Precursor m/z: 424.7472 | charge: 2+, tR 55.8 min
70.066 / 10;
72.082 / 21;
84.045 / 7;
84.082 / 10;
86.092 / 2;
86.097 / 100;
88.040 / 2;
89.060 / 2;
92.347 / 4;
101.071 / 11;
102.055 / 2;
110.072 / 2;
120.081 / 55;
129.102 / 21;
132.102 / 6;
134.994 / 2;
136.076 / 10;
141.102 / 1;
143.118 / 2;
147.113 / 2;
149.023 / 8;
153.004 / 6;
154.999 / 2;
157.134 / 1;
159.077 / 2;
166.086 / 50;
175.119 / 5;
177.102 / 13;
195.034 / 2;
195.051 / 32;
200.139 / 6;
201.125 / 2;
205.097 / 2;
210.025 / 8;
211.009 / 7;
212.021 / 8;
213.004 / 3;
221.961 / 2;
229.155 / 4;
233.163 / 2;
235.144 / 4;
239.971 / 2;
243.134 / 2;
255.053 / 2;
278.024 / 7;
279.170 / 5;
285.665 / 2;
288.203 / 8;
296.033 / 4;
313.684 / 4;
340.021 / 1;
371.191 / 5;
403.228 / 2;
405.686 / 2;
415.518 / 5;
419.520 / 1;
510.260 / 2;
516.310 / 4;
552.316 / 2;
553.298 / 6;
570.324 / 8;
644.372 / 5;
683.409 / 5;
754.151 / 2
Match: AKLEQLF - moderate
Peaks accounted for: 84.05: imm E-H2O; 84.08: imm K-NH3; 86.10: imm L/I; 101.07: imm Q; 102.06: imm E; 120.08: imm F; 166.09: y1; 200.14: b2; 243.13: int. LE; 279.17: y2; 285.67: b5^2; 371.19: int. LEQ; 552.32: b5-H2O; 553.30: b5-NH3; 570.32: b5; 683.41: b6

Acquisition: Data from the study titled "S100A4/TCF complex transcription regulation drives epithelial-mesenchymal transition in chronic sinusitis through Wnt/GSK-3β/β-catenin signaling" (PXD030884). The sample analysed here came from Homo sapiens. Sample details: material: nasal mucosa tissue; clinical group: chronic rhinosinusitis. The digest was prepared with trypsin. Spectra from Q Exactive HF, fragmentation method HCD.